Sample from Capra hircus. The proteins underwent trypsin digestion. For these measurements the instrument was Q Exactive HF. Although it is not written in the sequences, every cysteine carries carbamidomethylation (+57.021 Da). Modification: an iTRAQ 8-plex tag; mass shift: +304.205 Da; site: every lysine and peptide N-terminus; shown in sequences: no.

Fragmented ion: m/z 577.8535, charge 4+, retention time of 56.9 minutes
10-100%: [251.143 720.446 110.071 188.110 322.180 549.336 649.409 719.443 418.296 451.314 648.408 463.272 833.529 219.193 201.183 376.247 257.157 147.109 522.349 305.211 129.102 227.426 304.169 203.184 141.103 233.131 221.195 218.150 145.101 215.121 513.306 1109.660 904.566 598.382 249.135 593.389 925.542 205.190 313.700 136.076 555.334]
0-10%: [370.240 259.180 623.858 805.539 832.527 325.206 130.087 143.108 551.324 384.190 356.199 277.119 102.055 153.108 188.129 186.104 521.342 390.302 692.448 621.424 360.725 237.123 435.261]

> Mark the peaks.
451.31 = y1 +K | 522.35 = y2 +A | 593.39 = y3 +A | 692.45 = y4 +V | 805.54 = y5 +L | 376.25 = b1 +A | 513.31 = b2 +H | 257.16 = b2++ | 313.70 = b3++ +L | 370.24 = b4++ +L | 925.54 = b6 +AD | 463.27 = b6++ | 1109.66 = b8 +IA | 555.33 = b8++ | 623.86 = b9++ +H | 110.07 = imm(H) | 305.21 = intact tag

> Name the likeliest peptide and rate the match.
AHLLADIAHISGLVAAK - 99%

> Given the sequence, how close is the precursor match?
Theory gives m/z 577.8545; the error is then -1.7 ppm.

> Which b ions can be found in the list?
b1, b2, b3, b4, b6, b8 and b9.